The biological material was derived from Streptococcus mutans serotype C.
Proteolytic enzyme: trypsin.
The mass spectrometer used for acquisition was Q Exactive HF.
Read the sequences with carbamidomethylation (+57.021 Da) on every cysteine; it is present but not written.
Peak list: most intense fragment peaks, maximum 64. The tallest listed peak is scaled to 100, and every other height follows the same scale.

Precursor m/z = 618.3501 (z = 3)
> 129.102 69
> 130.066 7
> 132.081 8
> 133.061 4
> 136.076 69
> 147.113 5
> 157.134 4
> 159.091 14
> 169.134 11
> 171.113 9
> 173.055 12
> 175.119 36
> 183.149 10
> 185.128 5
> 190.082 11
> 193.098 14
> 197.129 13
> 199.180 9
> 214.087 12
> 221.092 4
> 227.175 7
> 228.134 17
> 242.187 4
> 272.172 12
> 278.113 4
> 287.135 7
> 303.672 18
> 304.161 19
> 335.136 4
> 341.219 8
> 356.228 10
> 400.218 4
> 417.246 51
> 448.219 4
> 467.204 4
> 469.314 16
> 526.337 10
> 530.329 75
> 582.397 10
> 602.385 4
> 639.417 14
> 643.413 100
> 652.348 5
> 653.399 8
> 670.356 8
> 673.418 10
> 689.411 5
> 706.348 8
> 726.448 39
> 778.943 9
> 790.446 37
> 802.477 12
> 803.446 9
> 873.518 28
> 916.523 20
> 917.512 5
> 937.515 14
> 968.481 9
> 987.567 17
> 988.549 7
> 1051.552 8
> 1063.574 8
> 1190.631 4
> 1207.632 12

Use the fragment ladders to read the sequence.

The precursor at m/z 618.3501, charge 3+, has a neutral mass of 1852.028 Da.

Start at 19.018 (water plus a proton) and follow the y series from the C-terminus:
y1 175.119: +156.101 = R
y2 304.161: +129.042 = E
y3 417.246: +113.085 = L/I
y4 530.329: +113.083 = L/I
y5 643.413: +113.084 = L/I
y6 790.446: +147.033 = M(+15.99)
y7 937.515: +147.069 = F
y8 1051.552: +114.037 = N
Difference between MH+ and the last y ion: 801.48 = an open gap

b ladder, starting at 1.007 for a proton, read from the N-terminus:
b2 242.187: +241.180 = possibly K + L/I
b 356.228: +114.041 = possibly N, or G + G
b 469.314: +113.086 = L/I
b 582.397: +113.083 = L/I
b 639.417: +57.020 = G
b 802.477: +163.060 = Y
b 916.523: +114.046 = N

What the steps support is {241.180}{114.041}LLGYNFM[Oxidation]LLLER; they leave the rest open. Leu and Ile weigh the same, so both are written L.

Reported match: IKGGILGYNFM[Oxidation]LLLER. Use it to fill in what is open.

IK weighs 241.179, for the gap of 241.180.
GG weighs 114.043, for the gap of 114.041.
The whole peptide comes to 1852.028 Da, against 1852.028 measured.

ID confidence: almost certain, 98%
Fragment annotation: y1 (175.119), y2 (304.161), y3 (417.246), y4 (530.329), y5 (643.413), y6 (790.446), y7 (937.515), y8 (1051.552), b2 (242.187), b4 (356.228), b5 (469.314), b6 (582.397), b7 (639.417), b8 (802.477), b9 (916.523), y2-NH3 (287.135), y3-NH3 (400.218), y6-CH4SO (726.448), y7-CH4SO (873.518), int(GI) (171.113), int(GY-CO) (193.098), int(IL-CO) (199.180), int(GY) (221.092), int(IL) (227.175), int(GGI) (228.134), int(YN) (278.113), int(GYN) (335.136), int(GGIL) (341.219), int(LGYN) (448.219), Imm-Y (136.076)